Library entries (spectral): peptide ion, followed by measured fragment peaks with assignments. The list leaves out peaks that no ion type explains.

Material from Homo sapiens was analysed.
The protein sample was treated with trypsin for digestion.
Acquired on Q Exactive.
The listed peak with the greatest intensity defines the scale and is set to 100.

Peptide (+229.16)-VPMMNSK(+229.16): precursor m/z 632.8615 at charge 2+
230.170 (100) [whole tag] 301.243 (25) [a1] 329.238 (13) [b1] 360.140 (1) [internal PMM] 376.275 (6) [y1]
426.291 (1) [b2] 463.307 (6) [y2] 474.184 (1) [internal PMMN] 557.331 (2) [b3] 560.323 (1) [y3-NH3]
577.351 (7) [y3] 708.392 (6) [y4] 839.432 (4) [y5] 918.475 (1) [y6-H2O] 919.454 (1) [y6-NH3]
936.484 (11) [y6]
Confidence: confident, 99%

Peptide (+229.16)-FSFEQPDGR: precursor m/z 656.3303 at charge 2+
158.092 (11) [y1-NH3] 175.119 (17) [y1] 213.086 (3) [internal PD] 215.114 (8) [y2-NH3] 230.170 (49) [whole tag]
232.140 (100) [y2] 270.109 (2) [internal PDG] 349.243 (9) [a1] 377.238 (10) [b1] 427.193 (8) [y4-NH3]
436.277 (2) [a2] 444.220 (7) [y4] 464.273 (8) [b2] 572.278 (9) [y5] 583.344 (8) [a3]
611.342 (11) [b3] 712.384 (6) [a4] 740.383 (26) [b4] 840.444 (10) [a5] 848.389 (3) [y7]
868.449 (15) [b5] 935.419 (9) [y8] 1080.512 (17) [b7]
Confidence: confident, 99%

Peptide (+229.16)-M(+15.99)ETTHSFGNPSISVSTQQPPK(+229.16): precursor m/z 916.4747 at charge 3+
110.071 (27) [imm(H)] 185.092 (9) [internal PS] 230.170 (34) [whole tag] 280.165 (8) [internal PSI-H2O] 298.175 (5) [internal PSI]
299.135 (5) [internal NPS] 376.275 (94) [y1] 377.207 (6) [b1] 385.209 (5) [internal PSIS] 423.204 (13) [b5++]
442.250 (7) [b2-CH4SO] 457.715 (10) [b6-H2O++] 473.328 (74) [y2] 531.250 (7) [b7-H2O++] 543.298 (9) [b3-CH4SO]
552.371 (6) [y3-H2O] 570.380 (100) [y3] 607.294 (8) [b3] 644.345 (26) [b4-CH4SO] 681.413 (22) [y4-NH3]
690.333 (4) [b4-H2O] 781.402 (18) [b5-CH4SO] 845.402 (10) [b5] 868.436 (32) [b6-CH4SO] 932.434 (27) [b6]
1014.575 (7) [y7] 1015.497 (5) [b7-CH4SO] 1072.522 (7) [b8-CH4SO] 1136.524 (14) [b8] 1186.569 (60) [b20++]
1232.560 (6) [b9-H2O] 1250.569 (34) [b9] 1616.755 (4) [b13-H2O]
Confidence: confident, 99%

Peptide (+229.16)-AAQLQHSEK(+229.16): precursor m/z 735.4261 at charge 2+
230.170 (100) [whole tag] 273.211 (18) [a1] 301.208 (45) [b1] 344.251 (8) [a2] 372.244 (28) [b2]
376.274 (37) [y1] 472.307 (8) [a3] 500.302 (62) [b3] 505.317 (20) [y2] 585.395 (6) [a4]
592.348 (53) [y3] 613.384 (28) [b4] 713.450 (6) [a5] 729.409 (51) [y4] 741.447 (47) [b5]
839.452 (7) [y5-H2O] 857.468 (18) [y5] 878.499 (9) [b6] 970.552 (8) [y6] 1169.652 (18) [y8]
Confidence: confident, 99%